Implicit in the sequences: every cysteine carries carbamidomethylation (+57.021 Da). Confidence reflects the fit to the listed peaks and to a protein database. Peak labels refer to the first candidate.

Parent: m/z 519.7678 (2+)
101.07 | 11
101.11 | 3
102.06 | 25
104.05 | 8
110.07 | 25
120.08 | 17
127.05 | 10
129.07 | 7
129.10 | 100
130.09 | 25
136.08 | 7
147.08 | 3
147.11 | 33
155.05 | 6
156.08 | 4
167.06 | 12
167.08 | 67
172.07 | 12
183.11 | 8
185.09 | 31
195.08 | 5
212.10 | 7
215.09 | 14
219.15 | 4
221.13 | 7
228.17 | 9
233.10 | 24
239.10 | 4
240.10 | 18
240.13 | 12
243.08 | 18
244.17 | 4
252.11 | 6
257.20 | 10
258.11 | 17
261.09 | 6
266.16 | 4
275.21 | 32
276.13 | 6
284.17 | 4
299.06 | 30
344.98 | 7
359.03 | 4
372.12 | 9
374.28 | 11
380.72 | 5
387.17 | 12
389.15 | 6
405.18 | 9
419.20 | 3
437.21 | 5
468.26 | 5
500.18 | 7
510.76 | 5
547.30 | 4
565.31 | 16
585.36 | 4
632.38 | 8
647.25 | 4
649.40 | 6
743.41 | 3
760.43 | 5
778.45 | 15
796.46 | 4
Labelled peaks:
y1	147.11
y2	275.21
y3	374.28
y5	649.40
y6	778.45
b2	261.09
y1-H2O	129.10
y1-NH3	130.09
y2-H2O	257.20
y5-NH3	632.38
y6-H2O	760.43
y6-H2O(2+)	380.72
b2-H2O	243.08
b3-H2O	372.12
b4-H2O	500.18
b5-H2O	647.25
a1	102.06
a2	233.10
precursor-H2O(2+)	510.76
internal EQF-H2O	387.17
internal MEQ	389.15
internal EQF	405.18
immonium Q	101.07
immonium K	101.11
immonium M	104.05
immonium F	120.08
Likeliest peptide: EMEQFVKK (99%)
PTMs: none
Chemical formula: C46H75N11O14S
Calculated mass: 1037.5216 Da
Intensity explained: 51%
Cleavages seen: 5 of 7
Protein match: Testin (Tes, P47226)
Protein positions: 179-186
Organism: Mus musculus
Measured neutral mass: 1037.521 Da

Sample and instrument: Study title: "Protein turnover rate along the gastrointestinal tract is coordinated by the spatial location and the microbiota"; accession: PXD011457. The specimen is from Mus musculus. The study measures protein turnover and expression of intestinal epithelial cell proteins in mice by in vivo stable isotope labelling over time. Five intestinal segments are compared, and germ-free mice are compared with conventionally raised mice. Sample conditions: fraction: SAX fraction pH 11. Peptides were produced with trypsin as the protease. Precursors were fragmented using HCD.